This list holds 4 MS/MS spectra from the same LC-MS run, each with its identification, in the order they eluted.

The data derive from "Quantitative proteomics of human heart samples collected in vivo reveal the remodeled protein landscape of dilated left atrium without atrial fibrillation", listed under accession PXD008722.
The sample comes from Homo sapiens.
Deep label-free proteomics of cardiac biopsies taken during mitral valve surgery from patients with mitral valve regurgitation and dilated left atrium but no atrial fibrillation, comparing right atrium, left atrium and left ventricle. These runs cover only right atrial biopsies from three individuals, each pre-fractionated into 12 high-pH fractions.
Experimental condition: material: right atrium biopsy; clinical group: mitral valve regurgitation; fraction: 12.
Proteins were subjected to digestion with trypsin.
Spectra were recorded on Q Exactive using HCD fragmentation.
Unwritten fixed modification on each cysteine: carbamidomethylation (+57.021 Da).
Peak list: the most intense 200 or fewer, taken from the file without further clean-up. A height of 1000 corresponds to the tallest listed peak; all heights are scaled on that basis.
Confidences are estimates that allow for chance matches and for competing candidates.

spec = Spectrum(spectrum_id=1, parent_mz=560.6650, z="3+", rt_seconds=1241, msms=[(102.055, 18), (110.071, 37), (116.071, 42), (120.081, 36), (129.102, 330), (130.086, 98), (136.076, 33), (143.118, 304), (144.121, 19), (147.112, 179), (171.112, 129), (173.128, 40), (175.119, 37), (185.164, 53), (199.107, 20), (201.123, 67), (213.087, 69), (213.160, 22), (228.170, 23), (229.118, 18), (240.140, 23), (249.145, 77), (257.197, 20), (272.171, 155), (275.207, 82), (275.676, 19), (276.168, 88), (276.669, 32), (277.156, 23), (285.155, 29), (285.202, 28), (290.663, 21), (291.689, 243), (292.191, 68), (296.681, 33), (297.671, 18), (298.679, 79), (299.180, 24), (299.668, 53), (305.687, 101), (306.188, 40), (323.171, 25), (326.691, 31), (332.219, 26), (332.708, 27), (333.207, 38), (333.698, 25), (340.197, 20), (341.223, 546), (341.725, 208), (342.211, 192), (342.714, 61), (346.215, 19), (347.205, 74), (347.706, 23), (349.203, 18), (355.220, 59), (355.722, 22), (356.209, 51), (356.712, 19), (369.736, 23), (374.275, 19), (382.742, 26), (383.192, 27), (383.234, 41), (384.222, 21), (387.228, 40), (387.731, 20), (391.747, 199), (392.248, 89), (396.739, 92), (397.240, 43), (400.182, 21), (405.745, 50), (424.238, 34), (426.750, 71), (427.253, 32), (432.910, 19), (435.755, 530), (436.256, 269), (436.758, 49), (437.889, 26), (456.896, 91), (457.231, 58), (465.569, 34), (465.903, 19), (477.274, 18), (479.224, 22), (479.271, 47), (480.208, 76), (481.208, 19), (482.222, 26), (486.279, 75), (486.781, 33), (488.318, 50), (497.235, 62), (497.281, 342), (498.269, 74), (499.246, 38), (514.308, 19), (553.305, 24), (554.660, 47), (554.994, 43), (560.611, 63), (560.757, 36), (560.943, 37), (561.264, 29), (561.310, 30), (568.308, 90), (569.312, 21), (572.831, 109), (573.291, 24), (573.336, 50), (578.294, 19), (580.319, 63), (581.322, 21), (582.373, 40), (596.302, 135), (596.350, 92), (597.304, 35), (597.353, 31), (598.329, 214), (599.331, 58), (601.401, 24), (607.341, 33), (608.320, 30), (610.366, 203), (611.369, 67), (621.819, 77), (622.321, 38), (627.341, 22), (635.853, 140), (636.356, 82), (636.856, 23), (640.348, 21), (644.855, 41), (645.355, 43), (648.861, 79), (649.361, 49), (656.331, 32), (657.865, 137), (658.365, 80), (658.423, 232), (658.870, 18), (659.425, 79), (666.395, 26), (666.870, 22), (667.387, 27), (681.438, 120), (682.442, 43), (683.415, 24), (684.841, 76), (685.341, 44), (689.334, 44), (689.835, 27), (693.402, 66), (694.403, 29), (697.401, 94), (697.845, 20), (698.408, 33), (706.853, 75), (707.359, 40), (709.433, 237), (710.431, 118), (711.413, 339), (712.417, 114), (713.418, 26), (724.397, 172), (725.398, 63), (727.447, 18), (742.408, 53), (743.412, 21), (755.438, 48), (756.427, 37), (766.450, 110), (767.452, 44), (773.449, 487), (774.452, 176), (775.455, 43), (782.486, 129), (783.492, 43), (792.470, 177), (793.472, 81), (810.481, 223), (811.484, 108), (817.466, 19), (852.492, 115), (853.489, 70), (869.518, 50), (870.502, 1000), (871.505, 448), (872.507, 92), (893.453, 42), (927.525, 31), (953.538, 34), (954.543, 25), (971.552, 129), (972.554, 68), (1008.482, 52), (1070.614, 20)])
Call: RKPDIVTPN(+0.98)GLNVKK
P(correct): 99%
Monoisotopic mass: 1678.9730 Da
Neutral mass: 1678.973 Da
Residues the ladder does not order: R1-K2, P3-D4
Annotated peaks:
147.112: y1
275.207: y2
374.275: y3
488.318: y4
601.401: y5
658.423: y6
773.449: y7
387.228: y7++
870.502: y8
435.755: y8++
971.552: y9
486.279: y9++
1070.614: y10
285.202: b2
497.281: b4
249.145: b4++
610.366: b5
305.687: b5++
709.433: b6
355.220: b6++
810.481: b7
405.745: b7++
129.102: y1-H2O
130.086: y1-NH3
257.197: y2-H2O
756.427: y7-NH3
953.538: y9-H2O
477.274: y9-H2O++
479.271: b4-H2O
240.140: b4-H2O++
296.681: b5-H2O++
346.215: b6-H2O++
792.470: b7-H2O
396.739: b7-H2O++
644.855: b12-H2O++
582.373: a5
681.438: a6
782.486: a7
554.660: prec-H2O+++
143.118: internal GL-CO
171.112: internal GL
173.128: internal VT-CO
185.164: internal IV-CO
199.107: internal TP
201.123: internal VT
213.087: internal PD
213.160: internal IV
228.170: internal VK
229.118: internal DI
285.155: internal GLN
342.211: internal NVK
383.192: internal PN(+0.98)GL
384.222: internal GLNV
400.182: internal N(+0.98)GLN
497.235: internal PN(+0.98)GLN
596.302: internal PN(+0.98)GLNV
144.121: internal GL-CO 13C
306.188: b5++ 13C
355.722: b6++ 13C
387.731: y7++ 13C
397.240: b7-H2O++ 13C
436.256: y8++ 13C
436.758: y8++ 13C2
486.781: y9++ 13C
554.994: prec-H2O+++ 13C
597.304: internal PN(+0.98)GLNV 13C
611.369: b5 13C
645.355: b12-H2O++ 13C
659.425: y6 13C
682.442: a6 13C
710.431: b6 13C
774.452: y7 13C
775.455: y7 13C2
783.492: a7 13C
793.472: b7-H2O 13C
811.484: b7 13C
871.505: y8 13C
872.507: y8 13C2
954.543: y9-H2O 13C
972.554: y9 13C

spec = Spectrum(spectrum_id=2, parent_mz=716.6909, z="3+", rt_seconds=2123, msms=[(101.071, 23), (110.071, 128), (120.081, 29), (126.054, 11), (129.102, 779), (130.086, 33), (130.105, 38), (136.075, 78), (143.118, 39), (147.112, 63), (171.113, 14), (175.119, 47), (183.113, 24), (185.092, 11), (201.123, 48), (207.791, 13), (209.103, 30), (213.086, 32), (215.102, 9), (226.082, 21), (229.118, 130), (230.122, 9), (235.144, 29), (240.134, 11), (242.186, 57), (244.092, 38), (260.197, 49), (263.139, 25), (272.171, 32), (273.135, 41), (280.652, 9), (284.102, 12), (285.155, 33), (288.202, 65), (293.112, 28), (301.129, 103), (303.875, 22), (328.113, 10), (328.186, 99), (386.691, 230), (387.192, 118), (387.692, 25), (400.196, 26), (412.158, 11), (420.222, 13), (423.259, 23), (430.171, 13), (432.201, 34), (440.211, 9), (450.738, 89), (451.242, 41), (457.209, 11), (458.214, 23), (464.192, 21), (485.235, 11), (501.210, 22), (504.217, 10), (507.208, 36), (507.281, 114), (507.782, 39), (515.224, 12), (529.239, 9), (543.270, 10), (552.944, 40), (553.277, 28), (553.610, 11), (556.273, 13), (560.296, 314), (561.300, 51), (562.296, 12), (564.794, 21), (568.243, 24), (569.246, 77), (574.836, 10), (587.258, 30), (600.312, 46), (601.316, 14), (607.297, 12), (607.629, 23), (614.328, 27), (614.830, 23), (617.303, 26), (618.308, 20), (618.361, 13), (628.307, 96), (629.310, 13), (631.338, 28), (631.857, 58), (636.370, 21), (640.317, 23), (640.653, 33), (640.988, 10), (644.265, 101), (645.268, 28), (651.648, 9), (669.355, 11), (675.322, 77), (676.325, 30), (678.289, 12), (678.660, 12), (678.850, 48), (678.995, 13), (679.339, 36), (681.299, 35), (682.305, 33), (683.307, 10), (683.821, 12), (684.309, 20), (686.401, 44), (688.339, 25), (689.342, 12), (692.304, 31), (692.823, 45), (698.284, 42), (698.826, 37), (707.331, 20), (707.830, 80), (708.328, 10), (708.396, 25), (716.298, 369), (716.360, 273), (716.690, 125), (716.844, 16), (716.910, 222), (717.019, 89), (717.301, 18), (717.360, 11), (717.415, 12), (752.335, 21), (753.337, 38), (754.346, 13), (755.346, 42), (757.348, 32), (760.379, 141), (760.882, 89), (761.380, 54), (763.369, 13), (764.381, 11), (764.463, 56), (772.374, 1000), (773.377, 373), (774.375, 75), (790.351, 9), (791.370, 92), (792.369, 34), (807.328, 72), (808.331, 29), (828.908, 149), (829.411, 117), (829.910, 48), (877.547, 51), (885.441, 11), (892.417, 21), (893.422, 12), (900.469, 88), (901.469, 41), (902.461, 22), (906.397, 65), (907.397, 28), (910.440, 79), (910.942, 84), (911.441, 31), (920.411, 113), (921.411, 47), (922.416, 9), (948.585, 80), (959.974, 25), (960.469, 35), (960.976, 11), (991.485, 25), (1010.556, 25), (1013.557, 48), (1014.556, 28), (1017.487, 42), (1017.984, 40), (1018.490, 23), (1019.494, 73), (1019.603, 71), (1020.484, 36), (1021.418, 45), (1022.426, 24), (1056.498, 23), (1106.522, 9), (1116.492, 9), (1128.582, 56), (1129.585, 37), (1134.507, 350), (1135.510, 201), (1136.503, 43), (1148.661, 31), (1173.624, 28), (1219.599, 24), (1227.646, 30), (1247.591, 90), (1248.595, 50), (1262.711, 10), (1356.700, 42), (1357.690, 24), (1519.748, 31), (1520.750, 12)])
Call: IDVYHYEVDIKPDKCPR selected as M+1
P(correct): 99%
Monoisotopic mass: 2146.0517 Da
Neutral mass: 2147.051 Da (M+1 peak)
Residues the ladder does not order: none
Annotated peaks:
175.119: y1
272.171: y2
432.201: y3
560.296: y4
280.652: y4++
675.322: y5
772.374: y6
386.691: y6++
900.469: y7
450.738: y7++
1013.557: y8
507.281: y8++
1128.582: y9
564.794: y9++
1227.646: y10
614.328: y10++
1356.700: y11
678.850: y11++
1519.748: y12
760.379: y12++
828.908: y13++
910.440: y14++
607.297: y14+++
959.974: y15++
640.317: y15+++
1017.487: y16++
678.660: y16+++
229.118: b2
328.186: b3
628.307: b5
791.370: b6
920.411: b7
1134.507: b9
1247.591: b10
543.270: y4-NH3
755.346: y6-NH3
1116.492: b9-H2O
679.339: b11-H2O++
201.123: a2
600.312: a5
892.417: a7
1219.599: a10
716.360: prec+++
185.092: internal PD-CO
213.086: internal PD
215.102: internal DV
235.144: internal VY-CO
242.186: internal IK
263.139: internal VY
273.135: internal YH-CO
293.112: internal YE
301.129: internal YH
400.196: internal VYH
412.158: internal HYE-H2O
430.171: internal HYE
464.192: internal YHY
501.210: internal PDKC
507.208: internal YEVD
515.224: internal DVYH
529.239: internal HYEV
110.071: imm. H
136.075: imm. Y
230.122: b2 13C
387.192: y6++ 13C
387.692: y6++ 13C2
451.242: y7++ 13C
507.782: y8++ 13C
561.300: y4 13C
601.316: a5 13C
607.629: y14+++ 13C
614.830: y10++ 13C
629.310: b5 13C
640.653: y15+++ 13C
640.988: y15+++ 13C2
676.325: y5 13C
678.995: y16+++ 13C
716.690: prec+++ 13C
717.019: prec+++ 13C2
717.360: prec+++ 13C3
760.882: y12++ 13C
761.380: y12++ 13C2
773.377: y6 13C
774.375: y6 13C2
792.369: b6 13C
829.411: y13++ 13C
829.910: y13++ 13C2
893.422: a7 13C
901.469: y7 13C
910.942: y14++ 13C
911.441: y14++ 13C2
921.411: b7 13C
922.416: b7 13C2
960.469: y15++ 13C
960.976: y15++ 13C2
1014.556: y8 13C
1017.984: y16++ 13C
1018.490: y16++ 13C2
1129.585: y9 13C
1135.510: b9 13C
1136.503: b9 13C2
1248.595: b10 13C
1520.750: y12 13C

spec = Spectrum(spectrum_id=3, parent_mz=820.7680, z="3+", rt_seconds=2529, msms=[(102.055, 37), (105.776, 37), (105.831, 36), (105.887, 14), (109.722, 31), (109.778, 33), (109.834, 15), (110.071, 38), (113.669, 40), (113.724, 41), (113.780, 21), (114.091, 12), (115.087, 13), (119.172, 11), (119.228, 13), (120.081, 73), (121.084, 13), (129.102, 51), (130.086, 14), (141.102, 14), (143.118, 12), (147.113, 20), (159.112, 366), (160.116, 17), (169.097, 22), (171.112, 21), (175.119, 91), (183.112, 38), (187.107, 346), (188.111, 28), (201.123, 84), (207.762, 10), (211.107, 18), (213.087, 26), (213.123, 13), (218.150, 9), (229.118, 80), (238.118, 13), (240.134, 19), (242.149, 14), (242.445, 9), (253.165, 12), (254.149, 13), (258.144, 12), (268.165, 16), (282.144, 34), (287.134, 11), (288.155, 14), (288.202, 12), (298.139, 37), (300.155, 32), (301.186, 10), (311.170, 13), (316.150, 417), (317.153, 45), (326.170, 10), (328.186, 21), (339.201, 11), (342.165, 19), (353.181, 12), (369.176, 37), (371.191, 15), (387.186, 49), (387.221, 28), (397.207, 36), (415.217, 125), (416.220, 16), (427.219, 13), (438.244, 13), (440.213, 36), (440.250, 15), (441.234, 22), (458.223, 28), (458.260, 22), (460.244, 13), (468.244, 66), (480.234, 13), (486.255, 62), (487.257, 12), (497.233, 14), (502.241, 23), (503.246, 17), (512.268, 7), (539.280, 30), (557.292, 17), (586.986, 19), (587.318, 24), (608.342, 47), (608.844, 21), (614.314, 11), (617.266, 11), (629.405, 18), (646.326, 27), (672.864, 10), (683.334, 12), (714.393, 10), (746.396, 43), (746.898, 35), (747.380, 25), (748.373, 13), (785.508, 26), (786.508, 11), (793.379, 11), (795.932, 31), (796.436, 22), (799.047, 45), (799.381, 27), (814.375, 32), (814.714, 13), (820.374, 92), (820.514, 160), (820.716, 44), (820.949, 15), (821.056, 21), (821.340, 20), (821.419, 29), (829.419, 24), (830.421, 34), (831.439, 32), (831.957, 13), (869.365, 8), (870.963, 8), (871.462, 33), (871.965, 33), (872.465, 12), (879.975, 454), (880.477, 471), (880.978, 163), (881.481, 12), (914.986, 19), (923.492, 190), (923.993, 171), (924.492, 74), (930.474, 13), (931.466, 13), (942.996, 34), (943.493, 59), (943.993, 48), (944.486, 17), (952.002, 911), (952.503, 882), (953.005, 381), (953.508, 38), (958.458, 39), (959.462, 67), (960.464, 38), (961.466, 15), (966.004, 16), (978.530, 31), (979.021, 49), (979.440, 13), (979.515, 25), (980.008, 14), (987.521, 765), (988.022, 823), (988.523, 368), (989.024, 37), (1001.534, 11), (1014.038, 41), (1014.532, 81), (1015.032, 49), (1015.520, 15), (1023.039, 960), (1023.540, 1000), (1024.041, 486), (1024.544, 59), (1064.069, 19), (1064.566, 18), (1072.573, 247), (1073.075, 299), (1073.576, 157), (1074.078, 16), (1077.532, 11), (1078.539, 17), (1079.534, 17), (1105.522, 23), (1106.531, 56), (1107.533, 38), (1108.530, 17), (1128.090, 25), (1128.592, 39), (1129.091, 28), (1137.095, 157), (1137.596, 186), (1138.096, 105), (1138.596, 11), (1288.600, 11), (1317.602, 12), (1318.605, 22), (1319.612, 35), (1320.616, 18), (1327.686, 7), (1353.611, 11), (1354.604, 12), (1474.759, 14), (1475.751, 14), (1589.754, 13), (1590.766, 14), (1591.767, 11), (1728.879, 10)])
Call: SVEVAAGSPAVFEAETERAGVKVR selected as M+1
P(correct): 99%
Monoisotopic mass: 2458.2816 Da
Neutral mass: 2459.282 Da (M+1 peak)
Residues the ladder does not order: S1-V2, P9-A10, A14-E17, A19-V23
Annotated peaks:
175.119: y1
629.405: y6
785.508: y7
608.342: y11++
672.864: y12++
746.396: y13++
795.932: y14++
879.975: y16++
923.492: y17++
952.002: y18++
987.521: y19++
1023.039: y20++
1072.573: y21++
1137.095: y22++
187.107: b2
316.150: b3
415.217: b4
486.255: b5
557.292: b6
614.314: b7
1327.686: y12-NH3
1474.759: y13-NH3
870.963: y16-H2O++
871.462: y16-NH3++
914.986: y17-NH3++
942.996: y18-H2O++
943.493: y18-NH3++
1014.038: y20-H2O++
1014.532: y20-NH3++
1064.069: y21-NH3++
1128.090: y22-H2O++
169.097: b2-H2O
298.139: b3-H2O
397.207: b4-H2O
468.244: b5-H2O
539.280: b6-H2O
683.334: b8-H2O
159.112: a2
288.155: a3
387.221: a4
458.260: a5
143.118: internal VA-CO
171.112: internal VA
201.123: internal VE-CO
211.107: internal VE-H2O
229.118: internal VE
242.149: internal VAA
268.165: internal PAV
282.144: internal EVA-H2O
287.134: internal AAGS
300.155: internal EVA
328.186: internal VEV
371.191: internal EVAA
102.055: imm. E
120.081: imm. F
121.084: imm. F 13C
160.116: a2 13C
188.111: b2 13C
317.153: b3 13C
416.220: b4 13C
487.257: b5 13C
608.844: y11++ 13C
746.898: y13++ 13C
786.508: y7 13C
796.436: y14++ 13C
871.965: y16-NH3++ 13C
872.465: y16-NH3++ 13C2
880.477: y16++ 13C
880.978: y16++ 13C2
881.481: y16++ 13C3
923.993: y17++ 13C
924.492: y17++ 13C2
943.993: y18-NH3++ 13C
944.486: y18-NH3++ 13C2
952.503: y18++ 13C
953.005: y18++ 13C2
953.508: y18++ 13C3
988.022: y19++ 13C
988.523: y19++ 13C2
989.024: y19++ 13C3
1015.032: y20-NH3++ 13C
1023.540: y20++ 13C
1024.041: y20++ 13C2
1024.544: y20++ 13C3
1064.566: y21-NH3++ 13C
1073.075: y21++ 13C
1073.576: y21++ 13C2
1074.078: y21++ 13C3
1128.592: y22-H2O++ 13C
1129.091: y22-H2O++ 13C2
1137.596: y22++ 13C
1138.096: y22++ 13C2
1138.596: y22++ 13C3
1475.751: y13-NH3 13C

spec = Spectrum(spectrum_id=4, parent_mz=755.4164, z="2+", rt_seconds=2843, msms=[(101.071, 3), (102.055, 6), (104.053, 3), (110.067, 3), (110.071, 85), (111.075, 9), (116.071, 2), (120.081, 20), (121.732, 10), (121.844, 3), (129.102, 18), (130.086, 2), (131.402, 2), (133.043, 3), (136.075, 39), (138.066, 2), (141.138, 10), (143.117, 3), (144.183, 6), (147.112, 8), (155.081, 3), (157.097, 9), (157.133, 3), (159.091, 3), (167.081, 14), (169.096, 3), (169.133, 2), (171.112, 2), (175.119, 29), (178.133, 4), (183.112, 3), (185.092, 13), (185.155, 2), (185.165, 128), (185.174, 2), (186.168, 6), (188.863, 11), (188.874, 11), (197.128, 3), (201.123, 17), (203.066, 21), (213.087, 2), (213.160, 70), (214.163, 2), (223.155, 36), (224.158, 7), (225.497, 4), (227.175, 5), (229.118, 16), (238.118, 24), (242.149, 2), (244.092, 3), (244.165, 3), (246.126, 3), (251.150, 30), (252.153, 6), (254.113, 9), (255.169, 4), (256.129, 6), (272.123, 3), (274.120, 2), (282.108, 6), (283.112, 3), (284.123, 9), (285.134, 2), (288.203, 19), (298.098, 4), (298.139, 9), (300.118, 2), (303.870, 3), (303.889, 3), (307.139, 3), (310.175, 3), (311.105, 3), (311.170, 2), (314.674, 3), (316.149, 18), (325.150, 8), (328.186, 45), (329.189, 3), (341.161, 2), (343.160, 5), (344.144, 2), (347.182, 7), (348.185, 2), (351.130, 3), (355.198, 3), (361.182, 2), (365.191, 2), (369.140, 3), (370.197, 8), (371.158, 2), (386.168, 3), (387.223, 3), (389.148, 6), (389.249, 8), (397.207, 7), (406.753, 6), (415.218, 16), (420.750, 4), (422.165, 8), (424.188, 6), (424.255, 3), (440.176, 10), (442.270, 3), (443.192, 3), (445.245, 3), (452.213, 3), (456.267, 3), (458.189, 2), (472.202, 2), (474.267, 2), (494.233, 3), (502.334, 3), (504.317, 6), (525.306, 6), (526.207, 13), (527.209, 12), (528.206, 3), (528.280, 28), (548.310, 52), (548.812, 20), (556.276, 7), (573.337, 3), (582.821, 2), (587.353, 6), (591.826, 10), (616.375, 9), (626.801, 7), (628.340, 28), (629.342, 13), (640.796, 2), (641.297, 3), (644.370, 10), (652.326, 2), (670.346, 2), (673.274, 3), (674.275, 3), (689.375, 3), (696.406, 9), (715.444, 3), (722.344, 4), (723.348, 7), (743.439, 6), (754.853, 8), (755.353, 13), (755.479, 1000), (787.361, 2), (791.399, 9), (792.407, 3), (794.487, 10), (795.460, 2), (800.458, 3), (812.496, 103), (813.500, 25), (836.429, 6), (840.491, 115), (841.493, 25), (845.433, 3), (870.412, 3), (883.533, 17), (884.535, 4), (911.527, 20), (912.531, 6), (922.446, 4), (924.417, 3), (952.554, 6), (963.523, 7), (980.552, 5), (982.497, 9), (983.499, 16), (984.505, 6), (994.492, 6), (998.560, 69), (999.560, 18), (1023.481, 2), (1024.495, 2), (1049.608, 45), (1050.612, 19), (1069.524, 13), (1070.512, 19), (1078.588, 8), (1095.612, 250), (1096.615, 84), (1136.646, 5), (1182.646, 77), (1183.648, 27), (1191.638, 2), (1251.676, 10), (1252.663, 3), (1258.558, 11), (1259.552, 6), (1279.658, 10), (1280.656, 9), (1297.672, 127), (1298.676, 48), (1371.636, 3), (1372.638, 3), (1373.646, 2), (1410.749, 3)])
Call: VLDSPS(+27.99)APVNLTIR
P(correct): 85%
Monoisotopic mass: 1508.8199 Da
Neutral mass: 1508.818 Da
Residues the ladder does not order: none
Annotated peaks:
175.119: y1
288.203: y2
389.249: y3
502.334: y4
616.375: y5
715.444: y6
812.496: y7
406.753: y7++
883.533: y8
442.270: y8++
998.560: y9
1095.612: y10
548.310: y10++
1182.646: y11
591.826: y11++
1297.672: y12
1410.749: y13
213.160: b2
328.186: b3
415.218: b4
794.487: y7-H2O
980.552: y9-H2O
1078.588: y10-NH3
582.821: y11-H2O++
1279.658: y12-H2O
310.175: b3-H2O
397.207: b4-H2O
185.165: a2
387.223: a4
157.097: internal SP-CO
167.081: internal SP-H2O
169.096: internal AP
169.133: internal PV-CO
185.092: internal SP
197.128: internal PV
201.123: internal LD-CO
203.066: internal DS
213.087: internal PS(+27.99)
229.118: internal LD
282.108: internal DSP-H2O
284.123: internal PS(+27.99)A
298.139: internal LDS-H2O
300.118: internal DSP
311.170: internal PVN
316.149: internal LDS
371.158: internal SPS(+27.99)A
424.255: internal PVNL
525.306: internal PVNLT
186.168: a2 13C
214.163: b2 13C
283.112: internal DSP-H2O 13C
329.189: b3 13C
548.812: y10++ 13C
813.500: y7 13C
884.535: y8 13C
999.560: y9 13C
1096.615: y10 13C
1183.648: y11 13C
1280.656: y12-H2O 13C
1298.676: y12 13C